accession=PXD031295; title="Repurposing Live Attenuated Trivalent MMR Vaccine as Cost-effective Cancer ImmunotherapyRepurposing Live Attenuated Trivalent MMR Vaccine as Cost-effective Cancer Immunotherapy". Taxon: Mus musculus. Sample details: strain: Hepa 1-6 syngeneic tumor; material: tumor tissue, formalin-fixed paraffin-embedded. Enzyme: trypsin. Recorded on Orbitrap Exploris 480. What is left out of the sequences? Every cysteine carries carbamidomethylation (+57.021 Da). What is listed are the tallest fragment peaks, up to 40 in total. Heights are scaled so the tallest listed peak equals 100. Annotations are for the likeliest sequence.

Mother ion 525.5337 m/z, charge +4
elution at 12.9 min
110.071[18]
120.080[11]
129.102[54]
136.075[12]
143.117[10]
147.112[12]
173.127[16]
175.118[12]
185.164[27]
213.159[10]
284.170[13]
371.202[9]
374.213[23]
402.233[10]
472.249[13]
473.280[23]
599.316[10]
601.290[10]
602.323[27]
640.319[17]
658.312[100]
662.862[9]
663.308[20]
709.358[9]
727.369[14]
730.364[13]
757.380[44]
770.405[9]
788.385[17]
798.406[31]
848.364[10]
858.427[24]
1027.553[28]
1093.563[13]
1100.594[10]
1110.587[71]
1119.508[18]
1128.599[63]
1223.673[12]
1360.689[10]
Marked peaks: 110.07: imm(H), 129.10: y1-18, 136.08: imm(Y), 147.11: y1, 284.17: y2, 371.20: y3, 472.25: y4, 601.29: y5, 658.31: y6, 662.86: b13-18^2, 757.38: y7, 858.43: y8, 1027.55: b10, 1110.59: b11-18, 1128.60: b11, 1223.67: b12-18
Ranking: {"KGTKPPSPYATITVGETSHK": "confident, 99%"}
PTMs: none
Molecular formula: C93H151N25O30
Precursor error: -0.1 ppm
Explained intensity: 57%
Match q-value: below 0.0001
From protein: Extended synaptotagmin-1 (Esyt1, Q3U7R1)
Position in protein: 801-820
Taxon: Mus musculus
Neutral mass: 2098.106 Da
Residues the ladder does not order: K1-A10